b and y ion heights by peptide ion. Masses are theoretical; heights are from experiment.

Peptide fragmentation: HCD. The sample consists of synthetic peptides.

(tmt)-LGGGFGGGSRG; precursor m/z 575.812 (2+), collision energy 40
232.140 8 y2
319.172 4 y3
343.254 53 b1
376.194 4 y4
400.276 20 b2
433.215 7 y5
457.297 14 b3
490.237 16 y6
514.319 60 b4
538.296 14 b10(2+)
637.305 6 y7
661.387 31 b5
694.327 8 y8
718.409 30 b6
751.348 23 y9
775.430 27 b7
808.370 100 y10
832.451 33 b8
919.484 13 b9

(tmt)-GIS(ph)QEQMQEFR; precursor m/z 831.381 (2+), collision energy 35
175.119 75 y1
287.192 64 b1
322.187 100 y2
400.276 38 b2
451.230 8 y3
579.289 13 y4
710.329 9 y5
838.388 28 y6
967.430 12 y7
1095.489 21 y8

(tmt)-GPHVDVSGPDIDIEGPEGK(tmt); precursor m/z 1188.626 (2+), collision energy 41
287.192 45 b1
376.276 18 y1
384.244 10 b2
433.297 42 y2
521.303 76 b3
595.804 2 b10(2+)
620.372 23 b4
659.393 21 y4
716.414 43 y5
735.399 100 b5
834.467 12 b6
845.457 12 y6
921.499 7 b7
958.541 11 y7
978.521 5 b8
1073.568 3 y8
1075.573 1 b9
1186.652 3 y9
1190.600 9 b10
1418.711 5 b12
1542.785 1 y13

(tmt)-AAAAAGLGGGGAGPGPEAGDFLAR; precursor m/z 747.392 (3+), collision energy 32
175.119 46 y1
246.156 9 y2
301.207 9 b1
443.282 15 b3
488.248 38 y9(2+)
506.309 21 y4
514.319 23 b4
516.759 6 y10(2+)
565.285 76 y11(2+)
585.356 30 b5
593.796 31 y12(2+)
621.336 14 y5
642.377 100 b6
678.357 40 y6
749.394 41 y7
755.461 47 b7
812.483 29 b8
869.504 18 b9
878.437 19 y8
926.526 15 b10
975.489 52 y9
983.547 33 b11
1032.511 44 y10
1054.584 40 b12
1111.606 43 b13
1129.564 85 y11
1186.585 52 y12

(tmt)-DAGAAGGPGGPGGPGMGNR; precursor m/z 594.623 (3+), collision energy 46
175.119 73 y1
316.153 5 y6(2+)
345.197 32 b1
346.183 16 y3
416.234 17 b2
421.701 6 y9(2+)
473.256 46 b3
477.224 7 y4
534.245 18 y5
544.293 100 b4
615.330 37 b5
631.298 33 y6
672.351 48 b6
688.320 19 y7
729.373 86 b7
745.341 42 y8
842.394 32 y9
883.447 5 b9
899.415 10 y10
956.437 15 y11

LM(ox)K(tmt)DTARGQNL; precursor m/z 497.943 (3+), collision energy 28
132.102 19 y1
246.145 9 y2
261.127 11 b2
309.696 13 b3(2+)
367.209 17 b4(2+)
417.733 8 b5(2+)
531.302 4 b7(2+)
587.326 4 y5
616.351 70 y9(2+)
623.842 51 b9(2+)
658.363 19 y6
680.864 100 b10(2+)
689.869 30 y10(2+)
759.411 9 y7
874.438 9 y8

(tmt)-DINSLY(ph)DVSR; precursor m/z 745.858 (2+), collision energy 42
175.119 65 y1
262.151 31 y2
345.197 100 b1
361.219 89 y3
458.281 20 b2
476.246 7 y4
572.324 27 b3
659.356 31 b4
719.276 3 y5
772.440 15 b5
832.360 3 y6
919.392 5 y7
1015.470 4 b6
1033.435 5 y8
1130.497 13 b7
1146.519 8 y9

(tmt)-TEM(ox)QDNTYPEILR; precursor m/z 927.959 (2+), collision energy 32
175.119 59 y1
288.203 11 y2
331.218 34 b1
401.287 36 y3
460.260 50 b2
530.330 4 y4
607.296 7 b3
627.382 50 y5
735.354 5 b4
790.446 23 y6
850.381 28 b5
891.493 15 y7
964.424 5 b6
1005.536 100 y8
1065.472 14 b7
1120.563 22 y9
1228.535 23 b8
1248.622 18 y10
1395.657 5 y11
1454.631 7 b10
1524.700 4 y12
1567.715 3 b11
1680.799 5 b12